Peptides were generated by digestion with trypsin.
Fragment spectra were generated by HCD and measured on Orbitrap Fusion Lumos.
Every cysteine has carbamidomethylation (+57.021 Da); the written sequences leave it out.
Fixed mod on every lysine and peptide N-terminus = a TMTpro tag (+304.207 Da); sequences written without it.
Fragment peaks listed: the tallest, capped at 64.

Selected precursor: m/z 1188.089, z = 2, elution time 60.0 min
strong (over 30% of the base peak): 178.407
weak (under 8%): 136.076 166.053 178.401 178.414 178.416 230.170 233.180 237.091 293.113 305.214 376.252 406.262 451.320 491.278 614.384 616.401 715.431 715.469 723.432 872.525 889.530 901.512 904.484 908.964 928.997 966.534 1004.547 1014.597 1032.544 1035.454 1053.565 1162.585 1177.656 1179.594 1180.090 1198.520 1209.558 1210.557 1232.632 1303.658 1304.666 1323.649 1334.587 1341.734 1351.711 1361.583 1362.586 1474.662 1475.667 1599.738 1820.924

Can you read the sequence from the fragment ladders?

Given a precursor m/z of 1188.089 and a charge of 2+, the neutral mass equals 2374.163 Da.

The y series goes from the C-terminus, and its starting value is water plus a proton (19.018):
y1 451.320: +432.302 = K(+304.21)
y2 614.384: +163.064 = Y
y3 715.431: +101.047 = T
y4 901.512: +186.081 = W
y5 1014.597: +113.085 = L/I
y6 1177.656: +163.059 = Y
Last y ion to MH+: 1197.51 = an open gap

In the b series, reading runs from the N-terminus and begins at a proton (1.007):
b1 376.252: +375.245 = A with the terminal +304.21
b2 491.278: +115.026 = D
b 1035.454: +544.176 = an open gap
b 1198.520: +163.066 = Y
b 1361.583: +163.063 = Y
b 1474.662: +113.079 = L/I

These singly charged ions give only part of the sequence: AD[544.176]YYLWTYK. Each L may be isoleucine.

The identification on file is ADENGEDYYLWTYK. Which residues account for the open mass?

ENGED weighs 544.177, for the gap of 544.176.
Calculated mass 2374.161 Da; observed 2374.163 Da.

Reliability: 99%
Fragment ions:
mz,ion
136.076,immonium Y
305.214,cleaved tag
376.252,b1
451.320,y1
491.278,b2
614.384,y2
715.431,y3
901.512,y4
1014.597,y5
1035.454,b7
1177.656,y6
1198.520,b8
1361.583,b9
1362.586,b9 13C
1474.662,b10